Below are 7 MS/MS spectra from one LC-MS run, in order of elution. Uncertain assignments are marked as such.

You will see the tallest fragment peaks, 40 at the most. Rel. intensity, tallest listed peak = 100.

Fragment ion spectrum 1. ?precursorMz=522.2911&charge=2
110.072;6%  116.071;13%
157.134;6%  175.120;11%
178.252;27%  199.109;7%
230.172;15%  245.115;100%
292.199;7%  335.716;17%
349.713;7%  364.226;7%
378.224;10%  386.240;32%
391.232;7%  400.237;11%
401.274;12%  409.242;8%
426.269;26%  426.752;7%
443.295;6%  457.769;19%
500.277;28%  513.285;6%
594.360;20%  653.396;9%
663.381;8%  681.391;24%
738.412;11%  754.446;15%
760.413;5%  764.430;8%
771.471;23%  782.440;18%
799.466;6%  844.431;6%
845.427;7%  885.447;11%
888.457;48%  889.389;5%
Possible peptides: unassigned

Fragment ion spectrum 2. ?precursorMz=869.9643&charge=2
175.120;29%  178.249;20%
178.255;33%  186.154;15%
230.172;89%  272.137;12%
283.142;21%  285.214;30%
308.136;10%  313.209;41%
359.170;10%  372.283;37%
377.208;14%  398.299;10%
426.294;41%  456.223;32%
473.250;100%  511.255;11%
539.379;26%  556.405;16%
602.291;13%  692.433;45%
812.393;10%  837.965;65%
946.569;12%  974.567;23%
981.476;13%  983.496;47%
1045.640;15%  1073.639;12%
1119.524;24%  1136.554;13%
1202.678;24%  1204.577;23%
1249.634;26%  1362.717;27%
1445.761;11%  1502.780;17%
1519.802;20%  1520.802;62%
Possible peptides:
  [+229.1629]-M[+15.9949]IIH[+15.9949]PGQVEPSNR (confidence 0.70)
  [+229.1629]-M[+15.9949]IIHP[+15.9949]GQVEPSNR (confidence 0.05)
  another sequence or form (confidence 0.25)
The peaks do not settle the modification site.
Labelled peaks (first sequence): 175.120: y1, 473.250: y4, 602.291: y5, 983.496: y9, 1136.554: y10, 1249.634: y11, 1362.717: y12, 377.208: b1, 272.137: y2-NH3, 359.170: y3-NH3, 456.223: y4-NH3, 812.393: y7-NH3, 1119.524: y10-NH3, 426.294: b2-CH4SO, 539.379: b3-CH4SO, 692.433: b4-CH4SO, 974.567: b7-CH4SO, 1073.639: b8-CH4SO, 1202.678: b9-CH4SO, 837.965: parent-CH4SO^2+, 283.142: internal PGQ, 308.136: internal H[+15.9949]PG, 511.255: internal PGQVE, 230.172: intact tag

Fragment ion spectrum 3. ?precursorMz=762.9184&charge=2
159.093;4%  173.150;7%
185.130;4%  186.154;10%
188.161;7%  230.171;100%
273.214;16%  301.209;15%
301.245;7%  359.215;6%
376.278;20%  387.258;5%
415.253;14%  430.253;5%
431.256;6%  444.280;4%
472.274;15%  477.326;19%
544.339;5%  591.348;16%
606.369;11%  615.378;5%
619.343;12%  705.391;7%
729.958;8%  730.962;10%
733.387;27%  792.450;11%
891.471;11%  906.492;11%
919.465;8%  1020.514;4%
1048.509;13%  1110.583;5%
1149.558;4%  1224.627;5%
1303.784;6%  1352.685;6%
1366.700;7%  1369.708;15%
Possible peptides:
  [+229.1629]-ANGFNWETK[+229.1629] (confidence 0.99)
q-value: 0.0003
Labelled peaks: 376.278: y1, 477.326: y2, 606.369: y3, 792.450: y4, 906.492: y5, 1110.583: y7, 1224.627: y8, 301.209: b1, 415.253: b2, 472.274: b3, 619.343: b4, 733.387: b5, 919.465: b6, 1048.509: b7, 1149.558: b8, 273.214: a1, 387.258: a2, 444.280: a3, 591.348: a4, 705.391: a5, 891.471: a6, 1020.514: a7, 159.093: immonium W, 230.171: intact tag

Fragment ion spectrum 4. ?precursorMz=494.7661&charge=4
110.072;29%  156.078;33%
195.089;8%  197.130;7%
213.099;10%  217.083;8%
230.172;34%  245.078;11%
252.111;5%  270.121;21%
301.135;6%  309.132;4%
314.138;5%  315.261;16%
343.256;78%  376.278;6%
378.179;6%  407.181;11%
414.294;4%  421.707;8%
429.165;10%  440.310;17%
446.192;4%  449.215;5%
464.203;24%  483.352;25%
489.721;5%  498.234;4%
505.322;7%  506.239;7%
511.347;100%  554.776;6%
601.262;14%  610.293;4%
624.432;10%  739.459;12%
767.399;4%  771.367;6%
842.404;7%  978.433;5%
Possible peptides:
  [+229.1629]-LPALDEIH[+15.9949]AGLHGHGGH (confidence 0.90)
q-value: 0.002
Labelled peaks: 156.078: y1, 213.099: y2, 270.121: y3, 407.181: y4, 464.203: y5, 601.262: y6, 301.135: y6^2+, 771.367: y8, 842.404: y9, 421.707: y9^2+, 498.234: y10^2+, 554.776: y11^2+, 343.256: b1, 440.310: b2, 511.347: b3, 624.432: b4, 739.459: b5, 195.089: y2-H2O, 252.111: y3-H2O, 610.293: y12-H2O^2+, 315.261: a1, 483.352: a3, 217.083: internal DE-CO, 245.078: internal DE, 309.132: internal GHGG, 110.072: immonium H, 230.172: intact tag

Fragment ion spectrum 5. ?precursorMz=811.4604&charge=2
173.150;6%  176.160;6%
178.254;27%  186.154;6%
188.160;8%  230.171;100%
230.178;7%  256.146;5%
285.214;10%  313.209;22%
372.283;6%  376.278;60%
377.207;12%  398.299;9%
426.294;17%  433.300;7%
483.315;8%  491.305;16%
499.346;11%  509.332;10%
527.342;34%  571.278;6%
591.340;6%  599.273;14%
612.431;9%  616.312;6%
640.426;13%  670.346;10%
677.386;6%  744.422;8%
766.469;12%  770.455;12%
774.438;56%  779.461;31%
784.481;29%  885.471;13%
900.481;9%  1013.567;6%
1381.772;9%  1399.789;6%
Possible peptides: no reliable match

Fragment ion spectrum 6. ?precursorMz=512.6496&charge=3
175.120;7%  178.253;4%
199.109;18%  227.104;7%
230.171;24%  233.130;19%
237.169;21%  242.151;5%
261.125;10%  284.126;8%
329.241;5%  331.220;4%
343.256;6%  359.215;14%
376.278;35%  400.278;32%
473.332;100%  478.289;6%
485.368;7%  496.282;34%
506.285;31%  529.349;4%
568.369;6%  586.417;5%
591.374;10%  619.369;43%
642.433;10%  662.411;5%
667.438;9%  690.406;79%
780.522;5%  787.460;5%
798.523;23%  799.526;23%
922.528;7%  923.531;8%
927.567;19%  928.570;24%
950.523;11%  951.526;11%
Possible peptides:
  [+229.1629]-EFLAPYLPK[+229.1629] (confidence 0.99)
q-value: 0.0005
Labelled peaks: 376.278: y1, 473.332: y2, 237.169: y2^2+, 586.417: y3, 359.215: b1, 506.285: b2, 619.369: b3, 690.406: b4, 787.460: b5, 950.523: b6, 331.220: a1, 478.289: a2, 591.374: a3, 662.411: a4, 922.528: a6, 233.130: internal PY-CO, 261.125: internal PY, 230.171: intact tag, 951.526: b6 isotope

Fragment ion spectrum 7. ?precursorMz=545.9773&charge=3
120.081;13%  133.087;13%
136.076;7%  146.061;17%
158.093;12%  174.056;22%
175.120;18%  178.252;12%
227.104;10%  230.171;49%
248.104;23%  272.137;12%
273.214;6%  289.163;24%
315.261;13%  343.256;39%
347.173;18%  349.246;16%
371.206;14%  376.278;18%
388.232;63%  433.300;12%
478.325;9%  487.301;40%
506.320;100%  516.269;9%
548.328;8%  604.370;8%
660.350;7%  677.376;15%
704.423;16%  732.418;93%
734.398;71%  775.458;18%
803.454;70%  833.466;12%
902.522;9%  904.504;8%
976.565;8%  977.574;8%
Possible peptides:
  [+229.1629]-LYPEAVGW[+3.9949]VVGGR (confidence 0.90)
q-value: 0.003
Labelled peaks: 175.120: y1, 289.163: y3, 388.232: y4, 487.301: y5, 677.376: y6, 734.398: y7, 833.466: y8, 904.504: y9, 343.256: b1, 506.320: b2, 732.418: b4, 803.454: b5, 902.522: b6, 158.093: y1-NH3, 272.137: y3-NH3, 371.206: y4-NH3, 660.350: y6-NH3, 315.261: a1, 478.325: a2, 704.423: a4, 775.458: a5, 227.104: internal PE, 248.104: internal GW[+3.9949], 347.173: internal VGW[+3.9949], 136.076: immonium Y, 230.171: intact tag

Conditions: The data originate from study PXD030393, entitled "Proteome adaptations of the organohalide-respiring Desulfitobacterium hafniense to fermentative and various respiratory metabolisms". Source species: Desulfitobacterium hafniense DCB-2. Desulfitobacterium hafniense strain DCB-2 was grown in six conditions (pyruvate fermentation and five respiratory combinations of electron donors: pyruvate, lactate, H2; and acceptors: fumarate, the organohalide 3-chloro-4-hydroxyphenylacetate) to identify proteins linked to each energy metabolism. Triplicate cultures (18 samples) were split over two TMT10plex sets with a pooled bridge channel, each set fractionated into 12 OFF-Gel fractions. Digestion enzyme: trypsin. MS instrument: Orbitrap Fusion Lumos | fragmentation: HCD.